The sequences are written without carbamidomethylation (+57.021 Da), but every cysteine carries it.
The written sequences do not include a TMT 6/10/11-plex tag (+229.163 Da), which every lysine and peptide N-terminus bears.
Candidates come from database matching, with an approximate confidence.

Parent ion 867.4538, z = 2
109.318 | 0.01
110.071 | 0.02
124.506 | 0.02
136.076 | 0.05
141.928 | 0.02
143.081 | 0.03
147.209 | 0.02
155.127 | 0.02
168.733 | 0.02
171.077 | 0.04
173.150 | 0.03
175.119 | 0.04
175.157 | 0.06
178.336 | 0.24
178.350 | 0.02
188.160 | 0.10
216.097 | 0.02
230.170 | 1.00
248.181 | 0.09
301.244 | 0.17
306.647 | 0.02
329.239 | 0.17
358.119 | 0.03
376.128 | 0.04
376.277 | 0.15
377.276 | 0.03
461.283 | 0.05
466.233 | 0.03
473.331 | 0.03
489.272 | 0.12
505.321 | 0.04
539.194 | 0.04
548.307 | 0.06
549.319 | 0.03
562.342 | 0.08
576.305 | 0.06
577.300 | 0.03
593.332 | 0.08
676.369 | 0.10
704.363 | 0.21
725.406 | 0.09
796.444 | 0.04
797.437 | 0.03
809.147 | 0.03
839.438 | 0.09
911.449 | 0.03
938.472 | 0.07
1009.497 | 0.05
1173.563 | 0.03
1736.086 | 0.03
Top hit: VCSQYAAYGEK
Confidence: 99%
Other contenders: none in contention
PTMs: only the fixed ones | Molecular formula: C71[13C]8H122N16[15N]2O23S | Calculated monoisotopic mass: 1732.8860 Da | Share of listed intensity explained: 66% | Bond coverage: 9 of 10 | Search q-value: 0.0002 | From protein: Vitamin D-binding protein (GC, P02774) | Residues: 219-229 | Order taken from the database: Y5-A6
Peak identities:
109.318 | 0.01 n/a
110.071 | 0.02 n/a
124.506 | 0.02 n/a
136.076 | 0.05 immonium Y
141.928 | 0.02 n/a
143.081 | 0.03 n/a
147.209 | 0.02 n/a
155.127 | 0.02 n/a
168.733 | 0.02 n/a
171.077 | 0.04 n/a
173.150 | 0.03 n/a
175.119 | 0.04 n/a
175.157 | 0.06 n/a
178.336 | 0.24 n/a
178.350 | 0.02 n/a
188.160 | 0.10 n/a
216.097 | 0.02 n/a
230.170 | 1.00 tag ion
248.181 | 0.09 n/a
301.244 | 0.17 a1
306.647 | 0.02 n/a
329.239 | 0.17 b1
358.119 | 0.03 CSQ-H2O internal
376.128 | 0.04 CSQ internal
376.277 | 0.15 y1
377.276 | 0.03 n/a
461.283 | 0.05 n/a
466.233 | 0.03 n/a
473.331 | 0.03 n/a
489.272 | 0.12 b2
505.321 | 0.04 y2
539.194 | 0.04 CSQY internal
548.307 | 0.06 a3
549.319 | 0.03 n/a
562.342 | 0.08 y3
576.305 | 0.06 b3
577.300 | 0.03 n/a
593.332 | 0.08 n/a
676.369 | 0.10 a4
704.363 | 0.21 b4
725.406 | 0.09 y4
796.444 | 0.04 y5
797.437 | 0.03 n/a
809.147 | 0.03 n/a
839.438 | 0.09 n/a
911.449 | 0.03 n/a
938.472 | 0.07 b6
1009.497 | 0.05 b7
1173.563 | 0.03 n/a
1736.086 | 0.03 n/a

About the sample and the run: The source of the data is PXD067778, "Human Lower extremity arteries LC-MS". Sampled organism(s): Homo sapiens. Sample details: material: lower extremity artery. The proteins had been digested by trypsin. Mass spectrometer: TripleTOF 5600. Fragmentation method: HCD.